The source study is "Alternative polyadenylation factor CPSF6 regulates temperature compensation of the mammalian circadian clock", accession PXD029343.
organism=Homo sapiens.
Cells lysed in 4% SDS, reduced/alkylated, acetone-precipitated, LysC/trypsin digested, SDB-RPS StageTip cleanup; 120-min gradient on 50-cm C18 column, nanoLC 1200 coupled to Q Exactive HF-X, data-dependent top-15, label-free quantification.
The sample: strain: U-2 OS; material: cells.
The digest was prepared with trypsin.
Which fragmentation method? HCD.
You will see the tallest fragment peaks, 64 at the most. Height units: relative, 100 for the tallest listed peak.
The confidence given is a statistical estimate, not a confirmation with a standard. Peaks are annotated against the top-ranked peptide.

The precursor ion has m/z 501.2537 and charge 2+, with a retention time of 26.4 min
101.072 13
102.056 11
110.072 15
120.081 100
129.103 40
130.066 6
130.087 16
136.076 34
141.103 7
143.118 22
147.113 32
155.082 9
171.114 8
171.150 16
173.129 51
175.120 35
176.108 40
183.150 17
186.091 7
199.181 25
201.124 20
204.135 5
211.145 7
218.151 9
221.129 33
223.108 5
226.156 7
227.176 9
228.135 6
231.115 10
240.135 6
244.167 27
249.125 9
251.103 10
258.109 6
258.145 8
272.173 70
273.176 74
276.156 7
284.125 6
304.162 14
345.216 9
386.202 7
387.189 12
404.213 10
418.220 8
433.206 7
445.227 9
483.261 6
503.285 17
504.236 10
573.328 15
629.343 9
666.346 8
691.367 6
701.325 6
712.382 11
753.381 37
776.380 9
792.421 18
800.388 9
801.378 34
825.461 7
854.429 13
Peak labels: {"y1": 147.11, "y2": 276.16, "y3": 404.21, "y4": 503.29, "y5": 666.35, "y6": 753.38, "y7": 854.43, "b2": 249.13, "y1-H2O": 129.10, "y1-NH3": 130.09, "y2-H2O": 258.15, "y3-H2O": 386.20, "y3-NH3": 387.19, "b2-H2O": 231.12, "a2": 221.13, "immonium Q": 101.07, "immonium E": 102.06, "immonium F": 120.08, "immonium Y": 136.08}
Sequence: FTSYVQEK
Reliability: firm, 99%
Mods: none; Elemental formula: C46H68N10O15; Intensity explained: 37%; Cleavages seen: 7 of 7; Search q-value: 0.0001; From protein: Ceramide transfer protein (CERT1, Q9Y5P4); Protein's organism: Homo sapiens; Observed mass: 1000.493 Da; Order taken from the database: none